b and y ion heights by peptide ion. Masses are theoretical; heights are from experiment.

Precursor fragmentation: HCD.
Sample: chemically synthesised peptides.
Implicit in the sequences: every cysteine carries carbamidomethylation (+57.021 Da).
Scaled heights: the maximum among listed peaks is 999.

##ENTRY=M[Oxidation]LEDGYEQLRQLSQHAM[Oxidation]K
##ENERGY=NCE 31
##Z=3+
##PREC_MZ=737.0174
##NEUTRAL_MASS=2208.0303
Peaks
147.113 56 y1, 261.127 633 b2, 294.148 183 y2, 365.185 257 y3, 390.169 416 b3, 502.244 203 y4, 614.335 45 y10++, 678.364 120 y11++,
717.335 52 y6, 742.886 170 y12++, 824.417 50 y13++, 852.928 533 y14++, 910.441 738 y15++, 974.963 999 y16++, 1031.505 205 y17++

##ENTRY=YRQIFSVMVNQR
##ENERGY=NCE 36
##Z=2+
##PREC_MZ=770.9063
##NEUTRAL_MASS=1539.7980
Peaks
175.119 999 y1, 320.172 432 b2, 647.329 279 y5, 746.398 143 y6, 795.415 155 b6, 833.430 688 y7, 894.483 338 b7, 980.498 996 y8,
1025.524 588 b8, 1093.582 512 y9, 1221.641 625 y10, 1238.635 134 b10

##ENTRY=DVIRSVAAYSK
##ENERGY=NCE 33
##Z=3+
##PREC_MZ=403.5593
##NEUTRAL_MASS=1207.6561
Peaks
147.113 557 y1, 199.108 83 y3++, 215.103 231 b2, 234.145 999 y2, 234.626 10 y4++, 242.648 32 b4++, 270.145 15 y5++, 286.164 10 b5++,
328.187 8 b3, 397.208 399 y3, 441.246 135 y8++, 468.245 296 y4, 484.288 147 b4, 497.788 979 y9++, 539.282 378 y5, 547.322 33 y10++,
571.320 252 b5, 670.388 117 b6, 725.383 50 y7, 741.425 62 b7, 812.462 18 b8

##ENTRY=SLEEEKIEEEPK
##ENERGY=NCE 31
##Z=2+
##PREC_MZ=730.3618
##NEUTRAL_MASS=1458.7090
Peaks
147.113 73 y1, 201.123 400 b2, 244.166 999 y2, 330.166 159 b3, 373.208 71 y3, 436.740 16 y7++, 459.209 96 b4, 502.251 132 y4,
565.782 64 y9++, 588.251 105 b5, 630.304 346 y10++, 631.293 213 y5, 686.846 127 y11++, 716.346 46 b6, 744.377 286 y6, 829.430 147 b7,
872.472 234 y7, 958.473 86 b8, 1001.515 218 y8, 1087.515 87 b9, 1130.558 216 y9, 1216.558 188 b10, 1259.600 238 y10

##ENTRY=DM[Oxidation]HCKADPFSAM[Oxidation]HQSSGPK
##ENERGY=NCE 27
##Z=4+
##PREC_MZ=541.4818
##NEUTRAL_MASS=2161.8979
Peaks
147.113 66 y1, 263.070 46 b2, 301.187 60 y3, 344.631 51 b5++, 370.688 49 y7++, 380.149 82 b6++, 430.536 275 y12+++, 437.663 687 b7++,
444.206 44 y8++, 475.251 84 y5, 523.240 221 y10++, 535.256 231 y15+++, 588.599 91 y16+++, 596.774 135 y11++, 603.310 132 y6, 634.286 246 y17+++,
645.301 999 y12++, 702.814 59 y13++, 740.369 73 y7, 759.291 68 b6, 780.805 59 b13++, 874.318 107 b7